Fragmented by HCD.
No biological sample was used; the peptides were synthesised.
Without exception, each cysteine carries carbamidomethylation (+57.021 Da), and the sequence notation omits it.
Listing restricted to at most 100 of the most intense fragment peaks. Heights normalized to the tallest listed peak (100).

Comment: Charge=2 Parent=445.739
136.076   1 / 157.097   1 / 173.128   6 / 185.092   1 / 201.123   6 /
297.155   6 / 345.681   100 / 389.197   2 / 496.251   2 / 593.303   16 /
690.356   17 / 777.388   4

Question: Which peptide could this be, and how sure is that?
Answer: ISPPSYAR [0.99]

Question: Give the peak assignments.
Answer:
- y4, 496.251
- y5, 593.303
- y5^2, 297.155
- y6, 690.356
- y6^2, 345.681
- y7, 777.388
- y7^2, 389.197
- b2, 201.123
- a2, 173.128
- internal-SP-CO, 157.097
- internal-SP, 185.092
- imm Y, 136.076

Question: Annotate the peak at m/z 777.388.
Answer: The signal at m/z 777.388 is annotated y7: the last 7 residues (SPPSYAR), charge 1+.

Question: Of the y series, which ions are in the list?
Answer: y4, y5, y6 and y7.

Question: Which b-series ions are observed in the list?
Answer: b2.